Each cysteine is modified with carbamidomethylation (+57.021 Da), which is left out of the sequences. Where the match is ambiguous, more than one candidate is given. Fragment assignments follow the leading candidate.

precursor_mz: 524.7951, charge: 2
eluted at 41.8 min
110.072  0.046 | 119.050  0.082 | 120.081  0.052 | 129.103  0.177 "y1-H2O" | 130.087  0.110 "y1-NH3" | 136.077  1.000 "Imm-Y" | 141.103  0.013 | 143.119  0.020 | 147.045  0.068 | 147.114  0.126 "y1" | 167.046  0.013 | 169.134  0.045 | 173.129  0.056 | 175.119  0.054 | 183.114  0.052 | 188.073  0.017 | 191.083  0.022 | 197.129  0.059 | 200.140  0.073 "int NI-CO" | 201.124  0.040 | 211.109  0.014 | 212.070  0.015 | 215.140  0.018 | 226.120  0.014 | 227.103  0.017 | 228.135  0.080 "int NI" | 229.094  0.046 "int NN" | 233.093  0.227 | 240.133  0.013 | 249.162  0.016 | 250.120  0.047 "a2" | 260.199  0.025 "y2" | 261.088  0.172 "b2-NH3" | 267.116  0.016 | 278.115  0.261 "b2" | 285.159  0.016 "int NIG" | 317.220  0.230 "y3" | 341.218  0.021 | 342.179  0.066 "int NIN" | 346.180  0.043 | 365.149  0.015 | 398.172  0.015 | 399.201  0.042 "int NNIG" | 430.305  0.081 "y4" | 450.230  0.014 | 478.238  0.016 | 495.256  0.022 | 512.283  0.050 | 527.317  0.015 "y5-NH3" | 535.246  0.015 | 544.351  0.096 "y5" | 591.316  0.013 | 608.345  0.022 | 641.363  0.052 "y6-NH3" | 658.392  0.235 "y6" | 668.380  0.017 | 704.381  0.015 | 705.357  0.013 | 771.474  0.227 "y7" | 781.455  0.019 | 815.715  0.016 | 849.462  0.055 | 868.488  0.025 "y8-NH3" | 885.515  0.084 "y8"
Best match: YNINNIGIK, probability 99%
Mods: none | Calculated monoisotopic mass: 1047.5713 Da | Error: +4.1 ppm | From protein: Spartin (SPART, Q8N0X7) | Species: Homo sapiens | Neutral mass: 1047.576 Da

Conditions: In terms of species, the sample is from Homo sapiens. Fragmentation = HCD.